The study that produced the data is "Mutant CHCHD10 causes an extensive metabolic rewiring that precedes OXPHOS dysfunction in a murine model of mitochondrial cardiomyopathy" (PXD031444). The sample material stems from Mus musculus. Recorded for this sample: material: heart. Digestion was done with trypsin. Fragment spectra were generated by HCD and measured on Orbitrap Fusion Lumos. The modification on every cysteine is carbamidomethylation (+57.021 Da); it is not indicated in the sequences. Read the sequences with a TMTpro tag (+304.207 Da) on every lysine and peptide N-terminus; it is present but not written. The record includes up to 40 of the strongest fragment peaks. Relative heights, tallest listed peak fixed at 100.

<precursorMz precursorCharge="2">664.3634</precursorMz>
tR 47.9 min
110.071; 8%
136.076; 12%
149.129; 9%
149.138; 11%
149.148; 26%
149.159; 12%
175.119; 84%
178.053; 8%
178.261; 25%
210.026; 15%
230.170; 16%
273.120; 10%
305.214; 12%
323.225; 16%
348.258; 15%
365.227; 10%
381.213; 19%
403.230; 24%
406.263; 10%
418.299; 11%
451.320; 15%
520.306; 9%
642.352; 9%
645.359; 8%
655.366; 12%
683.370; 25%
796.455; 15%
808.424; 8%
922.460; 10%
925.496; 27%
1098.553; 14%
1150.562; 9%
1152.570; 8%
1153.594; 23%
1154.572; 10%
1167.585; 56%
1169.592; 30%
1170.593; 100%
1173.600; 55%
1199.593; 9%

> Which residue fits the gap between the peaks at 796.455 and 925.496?
For a gap of 129.041, the match is glutamate (E), with residue mass 129.043.

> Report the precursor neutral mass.
1326.712 Da, calculated as (m/z − 1.00728) × 2.

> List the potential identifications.
#1 TNYLELDR (very high, 99%)

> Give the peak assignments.
immonium Y 136.076, y1 175.119, y2-NH3 273.120, cleaved tag 305.214, y3 403.230, b1 406.263, b2 520.306, y5 645.359, b3 683.370, b4 796.455, y6 808.424, y7 922.460, b5 925.496

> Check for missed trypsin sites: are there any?
Zero.

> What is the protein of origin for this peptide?
Syntaxin-binding protein 3 (Stxbp3, Q60770), residues 519 to 526.

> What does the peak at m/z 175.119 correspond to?
The signal at m/z 175.119 corresponds to y1, namely the last residue (R), charge 1+.

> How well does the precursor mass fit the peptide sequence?
The computed m/z is 664.3625; the error is therefore +1.4 ppm.